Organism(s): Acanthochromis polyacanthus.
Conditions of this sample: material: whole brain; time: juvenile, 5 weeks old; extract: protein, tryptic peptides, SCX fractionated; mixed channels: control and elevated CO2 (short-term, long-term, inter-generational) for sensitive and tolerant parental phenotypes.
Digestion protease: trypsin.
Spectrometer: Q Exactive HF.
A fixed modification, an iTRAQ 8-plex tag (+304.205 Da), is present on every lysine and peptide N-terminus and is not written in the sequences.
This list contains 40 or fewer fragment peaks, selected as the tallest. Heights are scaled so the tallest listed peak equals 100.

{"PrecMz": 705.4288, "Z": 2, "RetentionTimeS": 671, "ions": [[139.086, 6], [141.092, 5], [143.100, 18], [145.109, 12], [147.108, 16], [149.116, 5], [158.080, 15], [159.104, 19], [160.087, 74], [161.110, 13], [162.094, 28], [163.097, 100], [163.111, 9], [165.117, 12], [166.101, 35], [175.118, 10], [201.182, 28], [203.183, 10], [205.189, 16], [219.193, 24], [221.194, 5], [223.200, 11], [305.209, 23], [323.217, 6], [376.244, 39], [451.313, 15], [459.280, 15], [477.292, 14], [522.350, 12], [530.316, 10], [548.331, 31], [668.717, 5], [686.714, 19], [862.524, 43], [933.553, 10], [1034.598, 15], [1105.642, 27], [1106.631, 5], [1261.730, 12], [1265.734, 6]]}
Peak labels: 451.313 y1 +K; 522.350 y2 +A; 862.524 y6; 933.553 y7 +A; 1034.598 y8 +T; 376.244 b1 +A; 477.292 b2 +T; 548.331 b3 +A; 459.280 b2-H2O; 530.316 b3-H2O; 305.209 whole tag
Proposed peptides:
- ATAPGSVAK (confidence 99%)
Precursor error: -4.9 ppm
Measured neutral mass: 1408.843 Da
Order not shown by the fragments: P4-V7